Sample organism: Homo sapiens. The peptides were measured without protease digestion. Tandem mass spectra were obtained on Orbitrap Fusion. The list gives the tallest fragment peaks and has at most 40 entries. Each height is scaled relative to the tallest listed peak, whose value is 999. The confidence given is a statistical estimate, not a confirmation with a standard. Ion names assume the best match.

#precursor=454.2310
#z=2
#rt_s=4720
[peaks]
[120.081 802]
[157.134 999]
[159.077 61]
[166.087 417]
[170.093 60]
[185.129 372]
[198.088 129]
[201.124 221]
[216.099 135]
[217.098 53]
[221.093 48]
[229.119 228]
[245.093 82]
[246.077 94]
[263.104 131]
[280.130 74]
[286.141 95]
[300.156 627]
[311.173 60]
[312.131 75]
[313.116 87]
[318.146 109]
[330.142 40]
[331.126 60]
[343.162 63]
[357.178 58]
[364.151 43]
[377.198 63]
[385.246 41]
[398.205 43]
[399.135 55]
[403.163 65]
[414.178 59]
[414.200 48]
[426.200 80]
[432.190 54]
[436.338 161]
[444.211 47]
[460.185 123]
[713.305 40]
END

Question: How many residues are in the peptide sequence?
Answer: Residue count: 9.

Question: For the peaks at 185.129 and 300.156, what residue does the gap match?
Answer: Between the peaks lies a gap of 115.027, matching aspartate (D), for which the residue mass is 115.027.

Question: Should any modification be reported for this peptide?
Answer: No modification to report.

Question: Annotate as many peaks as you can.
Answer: {"166.087": "y1", "280.130": "y2", "185.129": "b2", "300.156": "b3", "263.104": "y2-17", "364.151": "y3-17", "157.134": "a2", "159.077": "GT internal", "198.088": "TN-18 internal", "201.124": "LD-28 internal", "216.099": "TN internal", "229.119": "LD internal", "286.141": "DLG internal", "330.142": "GGTN internal", "343.162": "DLGG internal", "120.081": "F immonium"}

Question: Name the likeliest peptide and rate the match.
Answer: ALDLGGTNF
Conf.: 95%

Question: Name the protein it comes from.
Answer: Hexokinase-3 (HK3, P52790), residues 540 to 548; the same sequence is also encoded elsewhere (other genes: 3).

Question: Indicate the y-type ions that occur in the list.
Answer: y1 and y2.

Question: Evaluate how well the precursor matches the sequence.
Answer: We calculate m/z 454.2296, so the error is +3.0 ppm.

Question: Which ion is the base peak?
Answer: m/z 157.134, ion a2, the first 2 residues (AL), charge 1+, minus CO.